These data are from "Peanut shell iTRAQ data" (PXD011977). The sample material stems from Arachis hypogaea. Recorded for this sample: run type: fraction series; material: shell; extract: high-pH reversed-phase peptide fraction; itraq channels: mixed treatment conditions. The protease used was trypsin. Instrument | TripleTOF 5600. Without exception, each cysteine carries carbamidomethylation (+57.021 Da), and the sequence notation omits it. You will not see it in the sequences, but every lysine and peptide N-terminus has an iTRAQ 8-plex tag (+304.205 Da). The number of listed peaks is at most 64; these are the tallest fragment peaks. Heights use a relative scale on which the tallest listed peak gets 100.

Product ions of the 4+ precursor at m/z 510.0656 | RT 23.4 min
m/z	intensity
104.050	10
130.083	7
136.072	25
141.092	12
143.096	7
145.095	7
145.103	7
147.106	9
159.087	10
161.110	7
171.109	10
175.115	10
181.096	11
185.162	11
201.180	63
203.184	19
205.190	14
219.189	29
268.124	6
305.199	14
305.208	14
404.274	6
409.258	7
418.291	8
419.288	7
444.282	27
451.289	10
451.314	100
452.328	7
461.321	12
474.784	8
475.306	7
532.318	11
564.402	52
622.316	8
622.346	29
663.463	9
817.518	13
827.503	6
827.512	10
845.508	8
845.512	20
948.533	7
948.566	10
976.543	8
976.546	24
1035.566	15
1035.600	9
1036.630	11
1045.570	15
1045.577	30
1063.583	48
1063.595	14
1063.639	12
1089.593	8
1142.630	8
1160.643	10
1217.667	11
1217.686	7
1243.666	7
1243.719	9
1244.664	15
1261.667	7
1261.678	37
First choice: RPLSSMSPTIVLK
Estimated confidence: 99%
Mods: only the fixed ones; Monoisotopic mass: 2036.2277 Da; Backbone bonds with an ion: 9 of 12; Neutral mass: 2036.233 Da; Order not shown by the fragments: P2-S5
Assignments: 451.314 (y1), 461.321 (b1), 564.402 (y2), 622.346 (b9-H2O++), 663.463 (y3), 817.518 (a5), 827.503 (b5-H2O), 845.512 (b5), 976.546 (b6), 1045.577 (b7-H2O), 1063.583 (b7), 1142.630 (b8-H2O), 1160.643 (b8), 1243.666 (b9-H2O), 1244.664 (b9-NH3), 1261.678 (b9)